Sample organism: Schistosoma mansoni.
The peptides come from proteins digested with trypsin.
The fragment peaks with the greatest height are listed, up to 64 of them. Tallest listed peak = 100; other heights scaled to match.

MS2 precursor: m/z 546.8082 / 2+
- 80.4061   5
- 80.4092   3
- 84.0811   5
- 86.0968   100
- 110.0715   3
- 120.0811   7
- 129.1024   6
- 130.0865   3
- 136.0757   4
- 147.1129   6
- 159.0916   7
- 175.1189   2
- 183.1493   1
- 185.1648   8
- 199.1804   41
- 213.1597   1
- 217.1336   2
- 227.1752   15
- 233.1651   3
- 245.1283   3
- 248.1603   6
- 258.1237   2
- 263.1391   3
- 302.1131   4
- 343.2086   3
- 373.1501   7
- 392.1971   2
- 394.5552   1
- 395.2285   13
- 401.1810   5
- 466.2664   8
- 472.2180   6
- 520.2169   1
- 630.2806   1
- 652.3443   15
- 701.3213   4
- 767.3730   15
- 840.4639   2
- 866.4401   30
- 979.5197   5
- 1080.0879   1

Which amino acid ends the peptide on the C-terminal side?
It is lysine (K).

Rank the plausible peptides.
ILVDWAFTK (99%)

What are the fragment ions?
84.0811 immonium K-NH3
86.0968 immonium L/I
120.0811 immonium F
129.1024 y1-H2O
130.0865 y1-NH3
147.1129 y1
159.0916 immonium W
185.1648 int LV-CO
199.1804 a2
213.1597 int LV
227.1752 b2
248.1603 y2
258.1237 int WA
302.1131 int DW
373.1501 int DWA
395.2285 y3
401.1810 int VDW
466.2664 y4
472.2180 int VDWA
520.2169 int DWAF
652.3443 y5
767.3730 y6
866.4401 y7
979.5197 y8

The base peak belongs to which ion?
The ion immonium L/I gives the peak at m/z 86.0968; it corresponds to the immonium ion of leucine or isoleucine.

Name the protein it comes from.
RNA-binding protein 8A (G4VF55), residues 108 to 116.

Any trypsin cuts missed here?
No missed cleavages.

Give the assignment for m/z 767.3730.
You are looking at y6 at m/z 767.3730, which corresponds to the last 6 residues (DWAFTK), charge 1+.